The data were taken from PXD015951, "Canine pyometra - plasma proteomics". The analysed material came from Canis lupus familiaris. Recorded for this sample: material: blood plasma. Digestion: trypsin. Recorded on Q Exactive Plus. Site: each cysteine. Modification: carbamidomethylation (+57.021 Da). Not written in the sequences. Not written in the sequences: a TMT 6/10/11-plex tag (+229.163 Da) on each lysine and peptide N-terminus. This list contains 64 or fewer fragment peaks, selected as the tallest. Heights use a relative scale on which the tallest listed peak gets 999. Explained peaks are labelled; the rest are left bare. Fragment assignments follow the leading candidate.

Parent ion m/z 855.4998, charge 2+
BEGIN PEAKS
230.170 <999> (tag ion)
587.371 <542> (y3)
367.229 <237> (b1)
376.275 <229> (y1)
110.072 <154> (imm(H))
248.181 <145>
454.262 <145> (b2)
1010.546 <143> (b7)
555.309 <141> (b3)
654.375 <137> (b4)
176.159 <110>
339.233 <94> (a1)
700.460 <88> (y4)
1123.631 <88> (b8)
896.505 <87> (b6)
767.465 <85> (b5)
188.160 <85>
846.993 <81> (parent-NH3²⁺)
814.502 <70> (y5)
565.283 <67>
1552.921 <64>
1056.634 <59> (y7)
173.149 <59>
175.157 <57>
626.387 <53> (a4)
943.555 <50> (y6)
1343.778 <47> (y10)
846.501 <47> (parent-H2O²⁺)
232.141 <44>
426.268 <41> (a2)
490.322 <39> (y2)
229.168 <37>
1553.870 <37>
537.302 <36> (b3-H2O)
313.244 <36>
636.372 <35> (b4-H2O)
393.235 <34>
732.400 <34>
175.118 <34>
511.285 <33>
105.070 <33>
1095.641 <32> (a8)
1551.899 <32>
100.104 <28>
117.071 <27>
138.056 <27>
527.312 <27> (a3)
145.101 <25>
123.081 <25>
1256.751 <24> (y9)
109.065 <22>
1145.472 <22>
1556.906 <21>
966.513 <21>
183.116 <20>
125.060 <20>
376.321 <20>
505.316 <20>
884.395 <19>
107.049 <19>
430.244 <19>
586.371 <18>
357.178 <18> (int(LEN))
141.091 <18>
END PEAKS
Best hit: HSTVLENLPNK
Posterior probability: 0.99
Mods: only the fixed ones | Elemental formula: C70[13C]8H130N18[15N]2O22 | Explained intensity: 74% | Backbone bonds with an ion: 10 of 10 | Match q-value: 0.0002